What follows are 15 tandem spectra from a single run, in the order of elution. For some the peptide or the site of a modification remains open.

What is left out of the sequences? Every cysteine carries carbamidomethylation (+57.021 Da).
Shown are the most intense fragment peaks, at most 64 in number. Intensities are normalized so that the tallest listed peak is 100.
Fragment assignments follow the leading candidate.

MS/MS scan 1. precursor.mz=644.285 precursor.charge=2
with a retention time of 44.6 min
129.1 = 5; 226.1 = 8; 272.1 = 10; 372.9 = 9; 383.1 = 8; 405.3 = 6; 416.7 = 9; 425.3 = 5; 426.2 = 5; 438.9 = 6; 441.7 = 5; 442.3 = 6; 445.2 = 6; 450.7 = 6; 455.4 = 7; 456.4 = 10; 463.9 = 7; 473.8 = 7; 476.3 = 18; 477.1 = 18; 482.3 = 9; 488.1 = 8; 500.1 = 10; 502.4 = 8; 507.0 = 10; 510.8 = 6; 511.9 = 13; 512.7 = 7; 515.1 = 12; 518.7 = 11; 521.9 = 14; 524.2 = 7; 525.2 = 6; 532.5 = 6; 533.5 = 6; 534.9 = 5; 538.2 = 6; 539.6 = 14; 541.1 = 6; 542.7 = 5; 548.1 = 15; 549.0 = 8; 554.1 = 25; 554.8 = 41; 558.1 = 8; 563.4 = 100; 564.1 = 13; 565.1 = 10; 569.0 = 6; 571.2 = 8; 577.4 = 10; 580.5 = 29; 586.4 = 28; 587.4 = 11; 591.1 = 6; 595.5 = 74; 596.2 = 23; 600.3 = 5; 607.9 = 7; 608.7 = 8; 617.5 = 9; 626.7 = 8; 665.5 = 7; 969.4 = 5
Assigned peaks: -
Putative peptide: no reliable match

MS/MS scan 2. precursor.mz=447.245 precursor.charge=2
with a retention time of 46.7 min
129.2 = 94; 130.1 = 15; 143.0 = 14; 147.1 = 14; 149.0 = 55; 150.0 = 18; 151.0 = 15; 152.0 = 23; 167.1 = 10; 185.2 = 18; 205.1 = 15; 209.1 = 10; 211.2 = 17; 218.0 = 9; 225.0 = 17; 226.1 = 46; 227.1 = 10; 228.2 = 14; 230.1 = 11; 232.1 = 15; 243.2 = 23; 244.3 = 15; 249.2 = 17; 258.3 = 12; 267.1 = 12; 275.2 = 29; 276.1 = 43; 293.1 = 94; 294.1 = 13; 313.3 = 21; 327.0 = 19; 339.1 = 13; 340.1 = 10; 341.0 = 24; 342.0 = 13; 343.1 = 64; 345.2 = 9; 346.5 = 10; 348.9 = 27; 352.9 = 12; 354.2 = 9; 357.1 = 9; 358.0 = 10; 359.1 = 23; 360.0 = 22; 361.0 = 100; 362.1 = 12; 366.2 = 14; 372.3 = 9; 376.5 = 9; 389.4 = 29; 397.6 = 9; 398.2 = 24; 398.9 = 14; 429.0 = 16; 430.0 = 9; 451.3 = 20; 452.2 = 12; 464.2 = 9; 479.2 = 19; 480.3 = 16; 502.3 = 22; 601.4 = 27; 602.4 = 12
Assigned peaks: {"y1-H2O": 129.2, "y1": 147.1, "b2": 205.1, "y2": 276.1}
Putative peptide: FGSNVIEK (80%)

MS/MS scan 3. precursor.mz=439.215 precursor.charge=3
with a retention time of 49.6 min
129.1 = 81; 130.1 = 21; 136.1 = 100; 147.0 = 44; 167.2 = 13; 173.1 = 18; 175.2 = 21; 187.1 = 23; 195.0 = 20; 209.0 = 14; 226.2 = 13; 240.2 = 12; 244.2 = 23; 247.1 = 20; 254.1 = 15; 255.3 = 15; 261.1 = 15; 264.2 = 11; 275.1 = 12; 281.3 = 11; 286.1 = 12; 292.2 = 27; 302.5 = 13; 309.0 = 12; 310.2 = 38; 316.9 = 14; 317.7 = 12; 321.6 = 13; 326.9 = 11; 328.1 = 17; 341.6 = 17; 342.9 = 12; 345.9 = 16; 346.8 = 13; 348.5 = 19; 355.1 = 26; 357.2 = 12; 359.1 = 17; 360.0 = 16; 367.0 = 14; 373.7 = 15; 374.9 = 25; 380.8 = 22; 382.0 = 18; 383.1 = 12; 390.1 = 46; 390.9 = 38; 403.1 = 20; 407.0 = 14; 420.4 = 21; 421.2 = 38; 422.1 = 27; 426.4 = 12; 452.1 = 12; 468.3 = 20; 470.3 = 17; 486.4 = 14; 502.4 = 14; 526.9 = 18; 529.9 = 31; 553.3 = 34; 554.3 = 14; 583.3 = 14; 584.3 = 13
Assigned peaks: {"y1-H2O": 129.1, "imm Y": 136.1, "y1": 147.0, "a2": 264.2, "b2 or y2-H2O": 292.2, "y2": 310.2, "y5(2+)": 341.6, "y4": 553.3, "y4 isotope": 554.3}
Putative peptide: YKVENEDQYK (80%)

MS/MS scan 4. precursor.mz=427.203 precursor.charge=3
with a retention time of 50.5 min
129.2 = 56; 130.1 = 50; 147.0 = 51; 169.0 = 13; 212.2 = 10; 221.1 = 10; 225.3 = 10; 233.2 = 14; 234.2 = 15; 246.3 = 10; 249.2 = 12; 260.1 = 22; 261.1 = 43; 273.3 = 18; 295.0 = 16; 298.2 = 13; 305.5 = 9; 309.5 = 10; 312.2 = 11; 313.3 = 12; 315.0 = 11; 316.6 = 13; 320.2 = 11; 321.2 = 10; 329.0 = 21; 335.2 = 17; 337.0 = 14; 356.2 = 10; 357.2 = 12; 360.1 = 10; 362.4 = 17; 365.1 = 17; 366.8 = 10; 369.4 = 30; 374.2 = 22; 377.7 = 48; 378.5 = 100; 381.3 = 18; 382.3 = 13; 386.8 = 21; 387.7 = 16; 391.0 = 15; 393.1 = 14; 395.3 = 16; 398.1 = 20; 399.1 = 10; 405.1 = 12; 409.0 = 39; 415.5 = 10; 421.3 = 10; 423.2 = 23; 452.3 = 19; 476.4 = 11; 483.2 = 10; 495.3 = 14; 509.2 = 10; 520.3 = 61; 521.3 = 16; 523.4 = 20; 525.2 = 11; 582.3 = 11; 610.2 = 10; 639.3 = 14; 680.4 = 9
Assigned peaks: {"y1-H2O": 129.2, "y1": 147.0, "y2": 260.1, "y6(2+)": 393.1, "y3": 423.2, "y4": 520.3, "y4 isotope": 521.3}
Putative peptide: VNNS[Phospho]QHPYIK (85%)
Explained intensity: 20%
Backbone bonds with an ion: 5 of 9
Protein: Spermine synthase SPE4 (SPE4, Q12455)

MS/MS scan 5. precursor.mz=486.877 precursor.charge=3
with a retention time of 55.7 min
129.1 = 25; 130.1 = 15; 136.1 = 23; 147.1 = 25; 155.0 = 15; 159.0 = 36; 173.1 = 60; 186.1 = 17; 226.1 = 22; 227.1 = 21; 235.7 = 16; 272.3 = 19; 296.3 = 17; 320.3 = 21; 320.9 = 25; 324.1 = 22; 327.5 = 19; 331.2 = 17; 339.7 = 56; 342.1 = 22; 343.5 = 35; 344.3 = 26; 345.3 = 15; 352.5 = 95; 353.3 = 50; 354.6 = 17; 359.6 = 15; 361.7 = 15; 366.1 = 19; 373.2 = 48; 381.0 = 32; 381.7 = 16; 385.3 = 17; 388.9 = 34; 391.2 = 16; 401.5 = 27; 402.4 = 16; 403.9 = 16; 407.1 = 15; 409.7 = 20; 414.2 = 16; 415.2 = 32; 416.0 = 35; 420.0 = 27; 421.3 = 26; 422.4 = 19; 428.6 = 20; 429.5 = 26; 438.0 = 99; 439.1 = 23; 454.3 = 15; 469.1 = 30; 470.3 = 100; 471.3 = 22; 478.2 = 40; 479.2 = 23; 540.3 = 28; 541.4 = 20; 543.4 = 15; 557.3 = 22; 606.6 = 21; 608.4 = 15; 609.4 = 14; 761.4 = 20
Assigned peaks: -
Putative peptide: no peptide assigned

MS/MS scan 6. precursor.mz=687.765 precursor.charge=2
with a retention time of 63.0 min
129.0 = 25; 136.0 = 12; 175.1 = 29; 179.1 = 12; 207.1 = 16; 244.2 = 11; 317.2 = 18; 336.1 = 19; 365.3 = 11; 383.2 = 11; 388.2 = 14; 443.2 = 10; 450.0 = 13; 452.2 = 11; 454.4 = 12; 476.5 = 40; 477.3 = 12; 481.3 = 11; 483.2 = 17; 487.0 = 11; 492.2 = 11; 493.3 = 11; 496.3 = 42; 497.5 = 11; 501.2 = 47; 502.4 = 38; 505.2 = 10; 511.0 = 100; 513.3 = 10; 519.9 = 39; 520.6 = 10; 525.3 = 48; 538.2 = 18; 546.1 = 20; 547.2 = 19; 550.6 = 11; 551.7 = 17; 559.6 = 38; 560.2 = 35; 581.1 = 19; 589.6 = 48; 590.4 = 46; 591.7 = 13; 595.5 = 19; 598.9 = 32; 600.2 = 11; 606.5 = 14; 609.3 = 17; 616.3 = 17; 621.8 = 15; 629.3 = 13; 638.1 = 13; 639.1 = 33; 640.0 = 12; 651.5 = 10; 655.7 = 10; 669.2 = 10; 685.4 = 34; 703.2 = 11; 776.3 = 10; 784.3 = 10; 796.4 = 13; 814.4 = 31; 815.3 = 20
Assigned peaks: {"y1": 175.1, "y3": 317.2, "b4-H3PO4": 365.3, "y4": 388.2, "y9-H3PO4(2+)": 476.5, "y5": 501.2, "y10-H3PO4(2+)": 519.9, "y9(2+)": 525.3, "y6": 616.3, "p-H3PO4(2+)": 639.1, "y7-H3PO4": 685.4, "b7-H3PO4": 776.3, "y8-H3PO4": 814.4, "y8-H3PO4 isotope": 815.3}
Putative peptide: S[Phospho]ASHES[Phospho]DLAAAR (70%); alternatively SAS[Phospho]HES[Phospho]DLAAAR (20%)

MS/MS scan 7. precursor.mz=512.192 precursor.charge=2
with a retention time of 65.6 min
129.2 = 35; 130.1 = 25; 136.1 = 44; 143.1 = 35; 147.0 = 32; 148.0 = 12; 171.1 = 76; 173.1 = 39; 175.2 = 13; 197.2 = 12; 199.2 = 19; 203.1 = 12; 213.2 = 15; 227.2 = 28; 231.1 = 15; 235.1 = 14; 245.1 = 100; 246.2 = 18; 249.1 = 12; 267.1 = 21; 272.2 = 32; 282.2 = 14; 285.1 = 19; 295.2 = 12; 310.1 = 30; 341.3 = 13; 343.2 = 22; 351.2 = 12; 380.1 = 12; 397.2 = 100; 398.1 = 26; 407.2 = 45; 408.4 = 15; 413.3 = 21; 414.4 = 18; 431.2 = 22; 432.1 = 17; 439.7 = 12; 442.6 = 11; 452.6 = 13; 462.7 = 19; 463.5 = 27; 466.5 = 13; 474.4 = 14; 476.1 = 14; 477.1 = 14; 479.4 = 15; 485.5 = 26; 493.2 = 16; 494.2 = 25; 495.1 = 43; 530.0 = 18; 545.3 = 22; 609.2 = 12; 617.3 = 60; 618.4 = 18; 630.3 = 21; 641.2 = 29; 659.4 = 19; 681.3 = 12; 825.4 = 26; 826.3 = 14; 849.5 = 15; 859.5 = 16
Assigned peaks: {"a2": 143.1, "b2": 171.1, "y2": 245.1, "b3-H2O": 267.1, "b3": 285.1, "y6-H3PO4": 641.2, "b7-H3PO4": 681.3}
Putative peptide: VANPDS[Phospho]DPE (90%)
Explained intensity: 19%
Backbone bonds with an ion: 3 of 8
Protein: Uncharacterized protein YDR239C (YDR239C, Q03780)

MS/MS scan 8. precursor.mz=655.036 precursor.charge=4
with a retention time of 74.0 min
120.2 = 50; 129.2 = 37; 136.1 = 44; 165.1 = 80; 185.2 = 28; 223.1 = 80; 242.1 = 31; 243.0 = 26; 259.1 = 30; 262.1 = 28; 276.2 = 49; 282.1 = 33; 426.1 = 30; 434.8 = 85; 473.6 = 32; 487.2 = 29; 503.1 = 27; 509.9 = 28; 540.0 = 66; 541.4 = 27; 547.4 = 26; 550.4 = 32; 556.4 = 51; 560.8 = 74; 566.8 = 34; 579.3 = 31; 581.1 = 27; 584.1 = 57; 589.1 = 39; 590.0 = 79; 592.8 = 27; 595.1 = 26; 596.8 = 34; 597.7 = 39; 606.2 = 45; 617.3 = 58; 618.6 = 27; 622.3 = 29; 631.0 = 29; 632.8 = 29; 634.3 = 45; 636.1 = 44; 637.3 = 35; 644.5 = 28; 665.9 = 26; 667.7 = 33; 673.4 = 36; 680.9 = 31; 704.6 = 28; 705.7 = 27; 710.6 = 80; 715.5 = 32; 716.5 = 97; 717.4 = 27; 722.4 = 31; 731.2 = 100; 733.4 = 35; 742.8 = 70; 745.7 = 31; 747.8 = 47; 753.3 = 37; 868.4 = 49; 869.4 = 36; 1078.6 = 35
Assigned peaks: {"imm F": 120.2, "b2-NH3": 259.1, "y2": 262.1, "b2": 276.2, "y4": 503.1, "y13(3+)": 509.9, "b14(3+)": 584.1, "b9(2+)": 590.0, "y5": 617.3, "p-H3PO4(4+)": 631.0, "y6": 731.2, "y7": 868.4, "y9": 1078.6}
Putative peptide: FQES[Phospho]ESFRSHGS[Phospho]PIHNNQLSR (30%); alternatively FQESESFRS[Phospho]HGS[Phospho]PIHNNQLSR (30%); alternatively FQESES[Phospho]FRSHGS[Phospho]PIHNNQLSR (25%)
Protein: Protein SKG6 (SKG6, P32900)

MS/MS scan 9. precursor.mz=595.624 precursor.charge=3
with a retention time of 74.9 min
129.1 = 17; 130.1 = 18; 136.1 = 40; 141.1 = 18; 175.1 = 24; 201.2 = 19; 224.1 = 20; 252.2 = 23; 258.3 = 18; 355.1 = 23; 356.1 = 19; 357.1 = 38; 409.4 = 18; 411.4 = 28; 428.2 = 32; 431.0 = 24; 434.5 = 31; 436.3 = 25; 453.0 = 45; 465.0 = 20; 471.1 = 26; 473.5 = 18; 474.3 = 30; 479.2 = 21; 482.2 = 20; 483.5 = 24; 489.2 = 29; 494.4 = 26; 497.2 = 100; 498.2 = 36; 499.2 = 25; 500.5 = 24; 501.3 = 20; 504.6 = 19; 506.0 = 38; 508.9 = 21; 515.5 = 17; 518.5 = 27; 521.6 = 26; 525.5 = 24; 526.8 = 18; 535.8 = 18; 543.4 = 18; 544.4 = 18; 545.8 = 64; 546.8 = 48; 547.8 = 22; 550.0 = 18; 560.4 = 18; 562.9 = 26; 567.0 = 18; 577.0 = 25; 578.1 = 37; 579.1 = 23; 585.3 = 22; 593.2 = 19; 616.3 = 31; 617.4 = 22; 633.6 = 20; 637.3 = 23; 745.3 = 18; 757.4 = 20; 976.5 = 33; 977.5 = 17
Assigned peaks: -
Putative peptide: unassigned

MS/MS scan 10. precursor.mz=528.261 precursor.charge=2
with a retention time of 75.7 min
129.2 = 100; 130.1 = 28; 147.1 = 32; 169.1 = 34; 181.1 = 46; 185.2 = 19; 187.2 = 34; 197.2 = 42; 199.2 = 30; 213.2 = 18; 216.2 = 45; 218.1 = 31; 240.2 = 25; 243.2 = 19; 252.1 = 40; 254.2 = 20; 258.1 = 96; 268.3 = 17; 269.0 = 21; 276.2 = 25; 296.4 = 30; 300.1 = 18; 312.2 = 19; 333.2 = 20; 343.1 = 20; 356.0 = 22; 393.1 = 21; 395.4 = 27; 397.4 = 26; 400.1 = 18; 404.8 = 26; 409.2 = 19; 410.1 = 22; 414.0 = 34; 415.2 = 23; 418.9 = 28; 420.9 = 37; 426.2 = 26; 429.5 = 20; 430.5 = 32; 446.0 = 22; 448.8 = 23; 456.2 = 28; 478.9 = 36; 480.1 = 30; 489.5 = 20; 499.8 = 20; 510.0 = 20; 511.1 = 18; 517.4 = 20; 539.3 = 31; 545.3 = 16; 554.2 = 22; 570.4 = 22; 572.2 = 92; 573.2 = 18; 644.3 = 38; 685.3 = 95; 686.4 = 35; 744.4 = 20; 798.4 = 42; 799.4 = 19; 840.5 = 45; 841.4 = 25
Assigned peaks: -
Putative peptide: unknown

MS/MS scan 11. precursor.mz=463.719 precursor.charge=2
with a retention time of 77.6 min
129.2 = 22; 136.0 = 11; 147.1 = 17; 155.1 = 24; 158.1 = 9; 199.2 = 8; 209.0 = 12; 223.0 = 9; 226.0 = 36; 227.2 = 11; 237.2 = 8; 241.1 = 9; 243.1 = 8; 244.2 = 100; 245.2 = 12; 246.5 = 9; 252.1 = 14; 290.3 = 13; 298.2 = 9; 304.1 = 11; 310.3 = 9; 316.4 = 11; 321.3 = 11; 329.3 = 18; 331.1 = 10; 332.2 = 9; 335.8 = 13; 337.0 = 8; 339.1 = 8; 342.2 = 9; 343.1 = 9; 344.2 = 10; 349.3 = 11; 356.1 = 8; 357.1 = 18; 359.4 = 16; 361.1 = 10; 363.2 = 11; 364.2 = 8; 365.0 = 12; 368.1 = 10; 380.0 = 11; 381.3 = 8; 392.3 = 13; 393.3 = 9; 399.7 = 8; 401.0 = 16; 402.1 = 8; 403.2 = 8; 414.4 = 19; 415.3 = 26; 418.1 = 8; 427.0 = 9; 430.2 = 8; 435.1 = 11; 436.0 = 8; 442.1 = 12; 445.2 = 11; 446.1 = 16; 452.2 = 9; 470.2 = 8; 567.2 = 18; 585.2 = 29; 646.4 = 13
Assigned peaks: {"y1": 147.1, "y2-H2O": 226.0, "y2": 244.2, "y3": 359.4, "b3": 368.1, "b5-H3PO4": 470.2, "b6-H3PO4": 585.2, "y6": 646.4}
Putative peptide: S[Phospho]ISSLDPK (95%)
Explained intensity: 27%
Backbone bonds with an ion: 5 of 7
Protein: Nucleoporin NIC96 (NIC96, P34077)

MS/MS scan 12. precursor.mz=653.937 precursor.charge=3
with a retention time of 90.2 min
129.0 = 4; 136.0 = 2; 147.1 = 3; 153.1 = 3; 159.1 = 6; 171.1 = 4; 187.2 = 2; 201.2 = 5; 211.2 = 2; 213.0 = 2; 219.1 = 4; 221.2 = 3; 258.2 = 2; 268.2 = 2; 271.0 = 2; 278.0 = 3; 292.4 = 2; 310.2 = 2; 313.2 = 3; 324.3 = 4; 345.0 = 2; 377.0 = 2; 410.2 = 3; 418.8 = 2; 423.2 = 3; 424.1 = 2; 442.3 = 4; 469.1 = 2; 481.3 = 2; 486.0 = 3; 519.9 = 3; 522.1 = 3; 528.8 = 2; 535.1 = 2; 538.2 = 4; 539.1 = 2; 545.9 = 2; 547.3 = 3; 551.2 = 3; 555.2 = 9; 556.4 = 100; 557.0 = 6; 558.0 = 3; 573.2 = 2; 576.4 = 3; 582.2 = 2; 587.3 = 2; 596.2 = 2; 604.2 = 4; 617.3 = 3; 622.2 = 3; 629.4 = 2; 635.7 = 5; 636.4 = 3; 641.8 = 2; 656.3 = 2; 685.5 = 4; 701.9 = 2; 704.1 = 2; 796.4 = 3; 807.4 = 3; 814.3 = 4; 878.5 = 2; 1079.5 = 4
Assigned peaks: {"y1": 147.1, "a2": 219.1, "y4": 442.3, "y6": 685.5, "y7": 814.3}
Putative peptide: DMNS[Phospho]ETFQIEQDHASK (55%); alternatively DMNSET[Phospho]FQIEQDHASK (30%)
Protein: Protein kinase C-like 1 (PKC1, P24583)

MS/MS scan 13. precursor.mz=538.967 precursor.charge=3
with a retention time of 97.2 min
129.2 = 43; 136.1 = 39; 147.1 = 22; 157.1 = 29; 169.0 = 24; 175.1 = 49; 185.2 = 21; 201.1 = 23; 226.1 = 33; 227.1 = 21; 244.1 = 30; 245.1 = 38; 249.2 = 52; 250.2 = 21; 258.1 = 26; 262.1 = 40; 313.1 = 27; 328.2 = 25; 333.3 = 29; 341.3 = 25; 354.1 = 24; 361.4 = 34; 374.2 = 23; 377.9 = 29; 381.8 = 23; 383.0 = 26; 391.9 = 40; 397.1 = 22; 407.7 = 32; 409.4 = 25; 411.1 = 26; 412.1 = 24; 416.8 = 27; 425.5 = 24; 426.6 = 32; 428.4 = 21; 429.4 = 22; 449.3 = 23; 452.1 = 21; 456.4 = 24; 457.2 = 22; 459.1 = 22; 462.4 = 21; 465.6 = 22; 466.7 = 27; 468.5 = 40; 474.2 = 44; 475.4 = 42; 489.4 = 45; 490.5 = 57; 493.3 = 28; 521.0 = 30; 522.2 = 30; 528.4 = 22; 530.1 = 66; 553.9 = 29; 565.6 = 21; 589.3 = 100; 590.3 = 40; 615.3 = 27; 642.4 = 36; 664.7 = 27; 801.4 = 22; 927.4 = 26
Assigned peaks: -
Putative peptide: not identified

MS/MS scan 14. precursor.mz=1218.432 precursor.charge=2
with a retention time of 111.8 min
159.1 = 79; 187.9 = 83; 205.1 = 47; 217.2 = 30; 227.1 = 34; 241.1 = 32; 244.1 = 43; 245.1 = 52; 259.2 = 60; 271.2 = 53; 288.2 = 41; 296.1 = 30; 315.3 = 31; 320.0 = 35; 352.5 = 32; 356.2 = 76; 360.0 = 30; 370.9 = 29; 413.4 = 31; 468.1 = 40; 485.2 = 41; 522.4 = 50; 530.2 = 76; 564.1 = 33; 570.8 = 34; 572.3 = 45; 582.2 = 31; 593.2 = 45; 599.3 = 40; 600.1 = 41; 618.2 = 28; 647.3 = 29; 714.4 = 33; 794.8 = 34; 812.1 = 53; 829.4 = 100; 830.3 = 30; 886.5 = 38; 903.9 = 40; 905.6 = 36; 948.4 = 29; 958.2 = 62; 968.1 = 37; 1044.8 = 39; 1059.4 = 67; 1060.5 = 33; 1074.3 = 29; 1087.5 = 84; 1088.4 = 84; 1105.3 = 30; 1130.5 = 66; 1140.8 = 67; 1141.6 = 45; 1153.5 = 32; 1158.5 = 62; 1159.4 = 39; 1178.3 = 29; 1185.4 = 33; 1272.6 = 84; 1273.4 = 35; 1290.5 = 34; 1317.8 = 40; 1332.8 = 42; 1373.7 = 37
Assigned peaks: {"imm W": 159.1, "y1": 205.1, "b2": 288.2, "y2": 320.0, "b4": 530.2, "y4": 564.1, "b5-H3PO4": 599.3, "b6-H3PO4": 714.4, "b6": 812.1, "b7-H3PO4": 829.4, "b7-H3PO4 isotope": 830.3, "b8-H3PO4": 958.2, "b9-H3PO4": 1087.5, "b10-H3PO4": 1158.5, "b10-H3PO4 isotope": 1159.4, "b9": 1185.4}
Putative peptide: MRLES[Phospho]DDEEANEDEEEDDW (99%)
Explained intensity: 29%
Backbone bonds with an ion: 7 of 18
Protein: Myosin-5 (MYO5, Q04439)

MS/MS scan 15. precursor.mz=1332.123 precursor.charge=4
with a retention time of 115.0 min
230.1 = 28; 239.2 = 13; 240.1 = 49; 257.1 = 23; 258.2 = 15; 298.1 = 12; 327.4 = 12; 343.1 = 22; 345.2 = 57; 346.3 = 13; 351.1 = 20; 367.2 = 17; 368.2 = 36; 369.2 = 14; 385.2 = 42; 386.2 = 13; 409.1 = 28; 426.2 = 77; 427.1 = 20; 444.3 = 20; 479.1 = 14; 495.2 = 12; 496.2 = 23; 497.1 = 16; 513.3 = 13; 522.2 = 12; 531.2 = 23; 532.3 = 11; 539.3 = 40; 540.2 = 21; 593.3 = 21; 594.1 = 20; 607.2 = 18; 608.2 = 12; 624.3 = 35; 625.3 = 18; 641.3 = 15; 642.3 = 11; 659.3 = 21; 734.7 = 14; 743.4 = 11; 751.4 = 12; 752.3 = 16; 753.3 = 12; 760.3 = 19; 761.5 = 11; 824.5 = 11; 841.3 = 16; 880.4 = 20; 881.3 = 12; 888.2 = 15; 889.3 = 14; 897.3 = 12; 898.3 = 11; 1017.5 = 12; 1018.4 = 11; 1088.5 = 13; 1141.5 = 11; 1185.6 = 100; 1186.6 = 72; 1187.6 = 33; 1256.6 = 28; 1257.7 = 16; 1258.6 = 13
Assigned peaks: -
Putative peptide: not identified

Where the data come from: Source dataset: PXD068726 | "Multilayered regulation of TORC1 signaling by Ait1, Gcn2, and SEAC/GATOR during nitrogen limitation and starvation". The sample was taken from Saccharomyces cerevisiae. The protease used was trypsin. MS instrument: Orbitrap Fusion Lumos. Fragment masses are of low resolution, good to about 0.5 m/z.